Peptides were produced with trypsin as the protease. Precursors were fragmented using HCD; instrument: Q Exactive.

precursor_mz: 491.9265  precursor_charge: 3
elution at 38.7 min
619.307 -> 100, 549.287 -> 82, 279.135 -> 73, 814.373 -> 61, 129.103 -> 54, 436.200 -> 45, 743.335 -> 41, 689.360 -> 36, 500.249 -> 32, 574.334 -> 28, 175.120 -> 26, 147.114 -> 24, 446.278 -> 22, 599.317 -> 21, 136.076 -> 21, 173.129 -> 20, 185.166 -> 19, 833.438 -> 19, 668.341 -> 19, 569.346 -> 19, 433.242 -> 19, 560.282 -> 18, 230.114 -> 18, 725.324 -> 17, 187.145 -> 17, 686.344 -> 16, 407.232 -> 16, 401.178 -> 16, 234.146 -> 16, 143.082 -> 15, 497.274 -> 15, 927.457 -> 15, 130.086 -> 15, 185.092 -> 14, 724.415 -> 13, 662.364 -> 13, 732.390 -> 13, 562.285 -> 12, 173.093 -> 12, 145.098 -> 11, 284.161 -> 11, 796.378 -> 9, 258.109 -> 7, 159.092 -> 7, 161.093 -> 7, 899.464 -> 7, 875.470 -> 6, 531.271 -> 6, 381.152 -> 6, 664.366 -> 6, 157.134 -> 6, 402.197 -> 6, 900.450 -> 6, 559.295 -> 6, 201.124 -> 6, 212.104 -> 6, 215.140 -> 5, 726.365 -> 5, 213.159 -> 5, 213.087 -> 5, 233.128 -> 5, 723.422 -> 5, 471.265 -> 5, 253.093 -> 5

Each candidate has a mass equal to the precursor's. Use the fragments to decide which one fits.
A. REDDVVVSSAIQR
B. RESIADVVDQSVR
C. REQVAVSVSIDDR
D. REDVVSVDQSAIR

Choice D (REDVVSVDQSAIR). Matched ions (b and y): 4 for A, 1 for B, 1 for C and 10 for D.

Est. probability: 0.99
Matched peaks:
175.120	y1
401.178	b3
446.278	y4
500.249	b4
574.334	y5
599.317	b5
668.341	b6-H2O
686.344	b6
689.360	y6
875.470	y8
900.450	b8
Apparently also in the isolation window: EGRPSTDAILTC(+57.02)R/3 at m/z 492.58, with y3 436.200, y4 549.287, b7 743.335, b8 814.373, b9 927.457